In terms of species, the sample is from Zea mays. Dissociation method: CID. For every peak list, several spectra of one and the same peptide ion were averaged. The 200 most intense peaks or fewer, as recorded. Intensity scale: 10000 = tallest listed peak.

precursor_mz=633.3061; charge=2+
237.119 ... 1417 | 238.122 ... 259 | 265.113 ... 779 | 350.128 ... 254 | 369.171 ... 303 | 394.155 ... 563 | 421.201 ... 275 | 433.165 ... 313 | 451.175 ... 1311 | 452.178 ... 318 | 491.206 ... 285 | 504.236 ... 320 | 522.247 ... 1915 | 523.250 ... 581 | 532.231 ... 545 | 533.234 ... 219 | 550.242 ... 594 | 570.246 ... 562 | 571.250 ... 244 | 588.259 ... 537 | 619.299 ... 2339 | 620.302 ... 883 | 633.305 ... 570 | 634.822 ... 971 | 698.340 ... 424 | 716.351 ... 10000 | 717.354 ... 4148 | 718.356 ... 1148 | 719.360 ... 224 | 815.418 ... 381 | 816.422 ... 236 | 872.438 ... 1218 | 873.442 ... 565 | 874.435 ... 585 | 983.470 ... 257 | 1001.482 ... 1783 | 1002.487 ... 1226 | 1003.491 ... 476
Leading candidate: TYEGVPPPYDK [99%]
Chemical formula: C59H84N12O19 | Monoisotopic mass: 1264.5976 Da | Matched intensity: 94% | Backbone bonds with an ion: 6 of 10 | Order taken from the database: T1-Y2, P8-K11
Annotation: 237.119 [a2], 238.122 [a2 isotope], 265.113 [b2], 350.128 [internal-YEG], 394.155 [b3], 433.165 [b4-H2O], 451.175 [b4], 452.178 [b4 isotope], 504.236 [y4-H2O], 522.247 [y4], 523.250 [y4 isotope], 532.231 [b5-H2O], 533.234 [b5-H2O isotope], 550.242 [b5], 570.246 [internal-PPPYD], 571.250 [internal-PPPYD isotope], 619.299 [y5], 620.302 [y5 isotope], 633.305 [p^2+], 698.340 [y6-H2O], 716.351 [y6], 717.354 [y6 isotope], 718.356 [y6 2nd isotope], 719.360 [y6 3rd isotope], 815.418 [y7], 816.422 [y7 isotope], 872.438 [y8], 873.442 [y8 isotope], 874.435 [y8 2nd isotope], 983.470 [y9-H2O], 1001.482 [y9], 1002.487 [y9 isotope], 1003.491 [y9 2nd isotope]